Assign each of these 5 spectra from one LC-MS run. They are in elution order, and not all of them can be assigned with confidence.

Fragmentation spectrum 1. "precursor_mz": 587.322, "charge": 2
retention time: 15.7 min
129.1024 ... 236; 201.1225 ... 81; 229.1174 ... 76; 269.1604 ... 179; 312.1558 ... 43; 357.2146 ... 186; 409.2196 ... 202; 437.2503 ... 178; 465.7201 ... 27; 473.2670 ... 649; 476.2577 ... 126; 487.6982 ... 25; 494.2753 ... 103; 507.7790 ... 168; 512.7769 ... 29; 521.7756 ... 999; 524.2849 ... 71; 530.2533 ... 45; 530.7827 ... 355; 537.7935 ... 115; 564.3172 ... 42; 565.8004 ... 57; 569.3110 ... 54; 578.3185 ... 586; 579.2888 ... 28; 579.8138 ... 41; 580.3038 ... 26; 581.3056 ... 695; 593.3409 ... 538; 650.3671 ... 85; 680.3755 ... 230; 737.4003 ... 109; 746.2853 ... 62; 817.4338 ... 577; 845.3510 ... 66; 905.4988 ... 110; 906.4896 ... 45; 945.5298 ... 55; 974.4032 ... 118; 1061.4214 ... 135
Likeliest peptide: VEKHVGSPAHL (prob. 99%)
Mods: none
Identified fragments:
269.1604  y(2)
437.2503  y(4)
524.2849  y(5)
581.3056  y(6)
680.3755  y(7)
817.4338  y(8)
409.2196  y(8)++
945.5298  y(9)
473.2670  y(9)++
537.7935  y(10)++
229.1174  b(2)
357.2146  b(3)
494.2753  b(4)
593.3409  b(5)
650.3671  b(6)
737.4003  b(7)
905.4988  b(9)
521.7756  b(10)++
476.2577  b(4)-H2O
512.7769  b(10)-H2O++
201.1225  a(2)
578.3185  p-H2O++

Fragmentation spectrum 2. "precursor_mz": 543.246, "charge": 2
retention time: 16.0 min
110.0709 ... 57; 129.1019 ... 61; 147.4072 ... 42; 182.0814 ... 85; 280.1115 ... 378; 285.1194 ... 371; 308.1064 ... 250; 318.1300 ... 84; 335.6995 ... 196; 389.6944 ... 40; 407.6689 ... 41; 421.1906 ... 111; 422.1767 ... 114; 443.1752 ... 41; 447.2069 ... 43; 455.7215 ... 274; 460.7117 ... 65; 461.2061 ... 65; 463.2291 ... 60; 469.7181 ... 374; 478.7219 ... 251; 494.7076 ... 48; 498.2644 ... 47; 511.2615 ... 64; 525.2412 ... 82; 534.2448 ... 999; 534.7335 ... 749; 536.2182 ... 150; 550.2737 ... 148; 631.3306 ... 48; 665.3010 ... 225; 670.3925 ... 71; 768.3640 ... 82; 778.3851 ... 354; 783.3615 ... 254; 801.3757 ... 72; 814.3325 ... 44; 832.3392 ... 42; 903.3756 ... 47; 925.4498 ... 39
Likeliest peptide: C(cam)FLDKHHE (prob. 99%)
Mods: carbamidomethylation on C1
Identified fragments:
285.1194  y(2)
422.1767  y(3)
550.2737  y(4)
665.3010  y(5)
778.3851  y(6)
389.6944  y(6)++
925.4498  y(7)
463.2291  y(7)++
308.1064  b(2)
421.1906  b(3)
536.2182  b(4)
801.3757  b(6)
469.7181  b(7)++
783.3615  b(6)-H2O
460.7117  b(7)-H2O++
461.2061  b(7)-NH3++
280.1115  a(2)
534.2448  p-H2O++
534.7335  p-NH3++
110.0709  imm H

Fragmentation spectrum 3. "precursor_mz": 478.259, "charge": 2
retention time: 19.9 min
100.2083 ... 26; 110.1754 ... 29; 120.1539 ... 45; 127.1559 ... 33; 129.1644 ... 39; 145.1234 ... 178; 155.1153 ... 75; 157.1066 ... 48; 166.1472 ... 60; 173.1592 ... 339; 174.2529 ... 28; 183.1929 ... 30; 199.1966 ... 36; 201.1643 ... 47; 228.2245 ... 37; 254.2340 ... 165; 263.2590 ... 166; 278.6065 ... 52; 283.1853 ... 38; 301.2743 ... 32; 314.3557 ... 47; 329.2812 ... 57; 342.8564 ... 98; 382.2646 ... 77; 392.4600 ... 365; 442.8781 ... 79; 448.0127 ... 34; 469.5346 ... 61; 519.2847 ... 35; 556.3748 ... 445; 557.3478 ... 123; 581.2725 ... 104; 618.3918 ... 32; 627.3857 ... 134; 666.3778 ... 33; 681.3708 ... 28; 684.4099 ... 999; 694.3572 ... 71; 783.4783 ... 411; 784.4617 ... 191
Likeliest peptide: ATVGAPRHF (prob. 60%)
Identified fragments: -

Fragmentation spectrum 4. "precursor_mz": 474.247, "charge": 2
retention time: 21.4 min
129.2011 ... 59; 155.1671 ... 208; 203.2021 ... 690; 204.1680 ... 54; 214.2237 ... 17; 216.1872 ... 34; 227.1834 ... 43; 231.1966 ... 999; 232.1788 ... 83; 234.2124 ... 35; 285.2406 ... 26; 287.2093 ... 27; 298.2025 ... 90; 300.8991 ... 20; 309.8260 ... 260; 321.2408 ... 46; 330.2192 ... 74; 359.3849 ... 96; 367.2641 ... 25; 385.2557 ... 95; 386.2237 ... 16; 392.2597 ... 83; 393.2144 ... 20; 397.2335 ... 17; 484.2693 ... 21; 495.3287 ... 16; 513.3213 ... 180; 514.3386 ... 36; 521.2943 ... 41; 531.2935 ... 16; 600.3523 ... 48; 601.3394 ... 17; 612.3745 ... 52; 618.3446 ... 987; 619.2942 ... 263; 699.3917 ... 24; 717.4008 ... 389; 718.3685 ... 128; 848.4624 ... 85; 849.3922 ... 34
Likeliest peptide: VMVPEASKS (prob. 60%)
Identified fragments: -

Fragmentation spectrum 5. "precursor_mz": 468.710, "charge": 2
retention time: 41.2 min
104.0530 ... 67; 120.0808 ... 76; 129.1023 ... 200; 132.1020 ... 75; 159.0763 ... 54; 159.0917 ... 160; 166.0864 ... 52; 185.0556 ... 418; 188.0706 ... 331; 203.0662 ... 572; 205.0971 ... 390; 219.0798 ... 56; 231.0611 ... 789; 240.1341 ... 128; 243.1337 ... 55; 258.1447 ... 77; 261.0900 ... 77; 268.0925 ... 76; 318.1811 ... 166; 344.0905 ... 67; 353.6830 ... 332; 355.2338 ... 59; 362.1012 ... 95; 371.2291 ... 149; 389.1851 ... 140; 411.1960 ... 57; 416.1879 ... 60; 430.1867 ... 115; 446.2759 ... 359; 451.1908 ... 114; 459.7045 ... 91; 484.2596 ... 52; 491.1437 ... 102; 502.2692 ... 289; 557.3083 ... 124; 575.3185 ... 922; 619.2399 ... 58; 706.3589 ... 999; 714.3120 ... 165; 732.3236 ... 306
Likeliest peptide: DDMEKLW (prob. 99%)
Mods: none
Identified fragments:
205.0971  y(1)
318.1811  y(2)
446.2759  y(3)
575.3185  y(4)
706.3589  y(5)
353.6830  y(5)++
411.1960  y(6)++
231.0611  b(2)
362.1012  b(3)
491.1437  b(4)
619.2399  b(5)
732.3236  b(6)
557.3083  y(4)-H2O
344.0905  b(3)-H2O
714.3120  b(6)-H2O
203.0662  a(2)
459.7045  p-H2O++
240.1341  internal-EK-H2O
258.1447  internal-EK
261.0900  internal-ME
371.2291  internal-EKL
389.1851  internal-MEK
502.2692  internal-MEKL
104.0530  imm M
159.0917  imm W

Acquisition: These are HCD spectra. No biological sample was used; the peptides were synthesised.